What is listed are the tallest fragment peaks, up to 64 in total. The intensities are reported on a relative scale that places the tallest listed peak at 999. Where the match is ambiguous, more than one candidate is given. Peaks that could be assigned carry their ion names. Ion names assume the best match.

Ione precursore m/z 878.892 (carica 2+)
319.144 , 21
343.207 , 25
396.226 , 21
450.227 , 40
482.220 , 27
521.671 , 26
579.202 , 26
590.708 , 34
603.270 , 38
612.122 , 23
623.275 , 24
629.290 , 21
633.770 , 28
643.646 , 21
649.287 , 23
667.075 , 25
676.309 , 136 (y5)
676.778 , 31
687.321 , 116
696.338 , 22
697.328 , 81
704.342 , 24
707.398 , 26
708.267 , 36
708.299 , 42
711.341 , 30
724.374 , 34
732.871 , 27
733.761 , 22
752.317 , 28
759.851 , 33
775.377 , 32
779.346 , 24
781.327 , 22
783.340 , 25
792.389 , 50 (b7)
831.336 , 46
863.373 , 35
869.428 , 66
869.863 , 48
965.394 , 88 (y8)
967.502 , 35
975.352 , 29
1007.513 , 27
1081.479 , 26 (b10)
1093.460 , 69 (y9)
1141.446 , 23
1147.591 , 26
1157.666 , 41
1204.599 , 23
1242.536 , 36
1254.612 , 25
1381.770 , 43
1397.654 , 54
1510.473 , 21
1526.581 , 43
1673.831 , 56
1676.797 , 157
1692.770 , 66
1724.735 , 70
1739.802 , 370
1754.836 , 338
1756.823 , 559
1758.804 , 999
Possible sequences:
#1 QSSLTFQSSDPEQM[Oxidation]R | about even, 60%
#2 something else | about even, 40%
Neutral mass: 1755.769 Da

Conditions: Source organism: Homo sapiens. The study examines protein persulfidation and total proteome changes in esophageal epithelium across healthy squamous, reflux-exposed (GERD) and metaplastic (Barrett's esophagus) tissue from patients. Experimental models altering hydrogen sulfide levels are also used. Proteolysis: trypsin. Spectrometer: timsTOF Pro 2.